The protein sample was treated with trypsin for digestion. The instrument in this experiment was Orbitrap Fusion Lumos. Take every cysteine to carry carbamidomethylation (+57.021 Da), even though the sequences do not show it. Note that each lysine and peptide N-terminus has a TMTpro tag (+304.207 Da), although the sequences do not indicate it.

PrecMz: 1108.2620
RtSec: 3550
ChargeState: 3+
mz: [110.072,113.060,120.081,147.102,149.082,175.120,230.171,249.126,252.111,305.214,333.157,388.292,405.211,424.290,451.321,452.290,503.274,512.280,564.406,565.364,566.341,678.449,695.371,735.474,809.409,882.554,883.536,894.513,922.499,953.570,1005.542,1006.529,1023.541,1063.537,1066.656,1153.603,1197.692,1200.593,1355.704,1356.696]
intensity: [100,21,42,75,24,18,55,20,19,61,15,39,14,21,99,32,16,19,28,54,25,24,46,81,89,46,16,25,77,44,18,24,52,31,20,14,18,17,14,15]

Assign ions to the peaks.
451.321  y1+
565.364  y2+
678.449  y3+
735.474  y4+
882.554  y5+
953.570  y6+
1066.656  y7+
1197.692  y8+
452.290  b1+
695.371  b3+
809.409  b4+
922.499  b5+
1023.541  b6+
1355.704  b9+
1006.529  b15++
1063.537  b16++
1005.542  b6-H2O+
1153.603  b7-NH3+
424.290  a1+
249.126  int. TF
252.111  int. HN
333.157  int. FGQ
110.072  immonium H
120.081  immonium F
305.214  tag ion
1356.696  b9+ isotope

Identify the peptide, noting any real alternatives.
#1 FNENITFGQLGTFTHNMLAFGLNK (prob. 0.99)